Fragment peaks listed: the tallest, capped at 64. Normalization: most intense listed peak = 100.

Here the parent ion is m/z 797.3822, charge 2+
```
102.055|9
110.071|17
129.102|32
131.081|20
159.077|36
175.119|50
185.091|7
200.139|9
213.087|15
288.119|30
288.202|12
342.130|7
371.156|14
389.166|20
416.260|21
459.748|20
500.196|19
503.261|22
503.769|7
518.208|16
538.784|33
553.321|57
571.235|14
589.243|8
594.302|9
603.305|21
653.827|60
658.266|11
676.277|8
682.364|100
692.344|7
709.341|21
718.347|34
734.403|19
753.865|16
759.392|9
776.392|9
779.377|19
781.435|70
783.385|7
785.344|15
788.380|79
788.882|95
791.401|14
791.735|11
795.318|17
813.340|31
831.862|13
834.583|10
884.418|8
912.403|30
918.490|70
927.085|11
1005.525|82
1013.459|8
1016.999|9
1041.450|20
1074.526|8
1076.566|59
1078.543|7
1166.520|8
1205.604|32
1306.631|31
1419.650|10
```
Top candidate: SAETEASHVEHQIR
Est. probability: 0.70
Also possible: SAETEASHVEHQLR - 0.30
The I/L forms fit the peaks equally well.
Measured neutral mass: 1592.750 Da
Fragment annotation, assuming the first:
imm E	102.055
imm H	110.071
a2	131.081
b2	159.077
y1	175.119
b3	288.119
y2	288.202
b4-H2O	371.156
b4	389.166
y3	416.260
y7 2+	459.748
b5-H2O	500.196
y8 2+	503.261
b5	518.208
y9 2+	538.784
y4	553.321
b6-H2O	571.235
b6	589.243
y10-H2O 2+	594.302
y10 2+	603.305
y11 2+	653.827
b7-H2O	658.266
b7	676.277
y5	682.364
y12-H2O 2+	709.341
y12 2+	718.347
y13 2+	753.865
y6	781.435
a8	785.344
precursor-H2O 2+	788.380
precursor-H2O 2+ 13C	788.882
b8-H2O	795.318
b8	813.340
b9	912.403
y7	918.490
y8	1005.525
a10	1013.459
b10	1041.450
y9	1076.566
y10	1205.604
b13	1419.650

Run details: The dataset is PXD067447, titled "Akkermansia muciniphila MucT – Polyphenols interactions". The biological material was derived from Akkermansia muciniphila ATCC BAA-835. Sample conditions: strain: MucT (ATCC BAA-835); material: cells; medium: basal medium; treatment: vehicle control; time: 21 h. The peptides result from digestion with trypsin. These are HCD spectra acquired on Orbitrap Exploris 480.